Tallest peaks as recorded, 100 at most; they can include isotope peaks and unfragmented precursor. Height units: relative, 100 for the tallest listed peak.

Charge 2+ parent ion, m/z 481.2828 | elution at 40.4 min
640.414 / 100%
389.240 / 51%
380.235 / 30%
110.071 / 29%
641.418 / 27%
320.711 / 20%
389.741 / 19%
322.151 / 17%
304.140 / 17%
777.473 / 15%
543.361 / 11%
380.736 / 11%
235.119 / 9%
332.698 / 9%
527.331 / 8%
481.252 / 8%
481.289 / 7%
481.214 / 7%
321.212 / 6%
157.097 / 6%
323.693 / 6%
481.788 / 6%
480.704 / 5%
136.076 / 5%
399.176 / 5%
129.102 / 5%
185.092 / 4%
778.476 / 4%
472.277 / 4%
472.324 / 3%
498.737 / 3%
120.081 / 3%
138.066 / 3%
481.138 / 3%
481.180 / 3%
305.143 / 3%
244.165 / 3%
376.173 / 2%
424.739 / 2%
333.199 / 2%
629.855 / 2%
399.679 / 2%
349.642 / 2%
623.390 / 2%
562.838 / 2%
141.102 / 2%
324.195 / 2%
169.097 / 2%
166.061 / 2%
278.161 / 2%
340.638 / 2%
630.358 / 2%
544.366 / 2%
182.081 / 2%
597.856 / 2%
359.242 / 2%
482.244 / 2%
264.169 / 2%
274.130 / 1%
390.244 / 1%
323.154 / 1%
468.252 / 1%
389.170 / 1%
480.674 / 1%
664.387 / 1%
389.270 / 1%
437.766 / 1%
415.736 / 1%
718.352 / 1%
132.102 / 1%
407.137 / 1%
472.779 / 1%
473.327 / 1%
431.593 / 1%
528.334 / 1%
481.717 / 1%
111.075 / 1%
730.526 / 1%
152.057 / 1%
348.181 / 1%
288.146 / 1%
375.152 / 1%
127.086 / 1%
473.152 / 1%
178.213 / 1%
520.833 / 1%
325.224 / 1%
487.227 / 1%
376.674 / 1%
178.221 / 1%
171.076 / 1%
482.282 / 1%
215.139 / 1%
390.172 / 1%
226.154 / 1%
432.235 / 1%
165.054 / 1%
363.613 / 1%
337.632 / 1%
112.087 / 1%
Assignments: 110.071 = Imm-H; 111.075 = Imm-H isotope; 112.087 = Imm-R-NH3; 132.102 = y1; 141.102 = int PA-CO; 157.097 = a2; 169.097 = int PA; 185.092 = b2; 235.119 = int PH; 304.140 = b3-H2O; 305.143 = b3-H2O isotope; 320.711 = y6^2; 321.212 = y6^2 isotope; 322.151 = b3; 323.154 = b3 isotope; 359.242 = y3; 389.240 = y7^2; 389.741 = y7^2 isotope; 390.244 = y7^2 2nd isotope; 415.736 = b8^2; 437.766 = y8^2; 472.277 = precursor-H2O^2; 472.324 = y4; 472.779 = precursor-H2O^2 isotope; 473.327 = y4 isotope; 543.361 = y5; 544.366 = y5 isotope; 623.390 = y6-NH3; 640.414 = y6; 641.418 = y6 isotope; 777.473 = y7; 778.476 = y7 isotope
Ranked matches: {"SPHPAIARL": "near certain, 99%"}
Chemical formula: C43H72N14O11
Precursor mass error: +0.6 ppm
Bonds covered: 7 of 8
Precursor neutral mass: 960.551 Da

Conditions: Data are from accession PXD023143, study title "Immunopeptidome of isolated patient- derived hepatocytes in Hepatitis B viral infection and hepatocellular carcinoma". Sample species: Homo sapiens. The sample: extract: HLA-I bound peptides (immunoprecipitation). These are peptides measured without any protease digest. MS instrument: Orbitrap Fusion Lumos | fragmentation: HCD.